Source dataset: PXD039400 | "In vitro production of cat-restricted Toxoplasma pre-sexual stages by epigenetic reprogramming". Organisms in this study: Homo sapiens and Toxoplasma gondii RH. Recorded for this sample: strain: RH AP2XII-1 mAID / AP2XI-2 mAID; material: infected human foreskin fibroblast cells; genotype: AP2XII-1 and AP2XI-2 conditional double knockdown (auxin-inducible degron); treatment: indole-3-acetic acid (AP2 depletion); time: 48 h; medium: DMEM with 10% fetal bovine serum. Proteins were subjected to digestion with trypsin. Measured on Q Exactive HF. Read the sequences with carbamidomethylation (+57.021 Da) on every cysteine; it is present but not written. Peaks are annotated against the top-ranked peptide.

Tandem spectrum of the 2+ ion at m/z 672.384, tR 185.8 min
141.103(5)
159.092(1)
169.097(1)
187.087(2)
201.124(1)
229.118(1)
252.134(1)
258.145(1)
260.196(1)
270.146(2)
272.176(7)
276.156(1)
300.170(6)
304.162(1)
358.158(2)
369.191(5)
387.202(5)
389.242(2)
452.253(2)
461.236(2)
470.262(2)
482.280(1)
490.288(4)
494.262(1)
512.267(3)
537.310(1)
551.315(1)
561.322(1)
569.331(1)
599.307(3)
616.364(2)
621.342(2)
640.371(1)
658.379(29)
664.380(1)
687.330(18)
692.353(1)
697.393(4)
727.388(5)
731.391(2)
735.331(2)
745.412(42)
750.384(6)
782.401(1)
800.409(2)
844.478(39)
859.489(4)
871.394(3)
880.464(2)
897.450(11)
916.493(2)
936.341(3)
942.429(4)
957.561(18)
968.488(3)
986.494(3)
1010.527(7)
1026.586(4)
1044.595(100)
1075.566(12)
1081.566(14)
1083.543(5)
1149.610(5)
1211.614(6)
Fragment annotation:
276.156	y2
389.242	y3
490.288	y4
561.322	y5
658.379	y6
745.412	y7
844.478	y8
957.561	y9
1044.595	y10
300.170	b2
387.202	b3
258.145	y2-H2O
640.371	y6-H2O
1026.586	y10-H2O
369.191	b3-H2O
482.280	b4-H2O
272.176	a2
141.103	internal PA-CO
169.097	internal PA
201.124	internal SL
252.134	internal PAT-H2O
270.146	internal PAT
159.092	imm(W)
Peptide: LWSLVSPATLEK
ID confidence: 0.99
Intensity explained: 65%
Bonds covered: 9 of 11
From protein: Ribosomal protein L22, putative (BN1205_094570, B9PJR5)
Location: 78-89
Organism: Toxoplasma gondii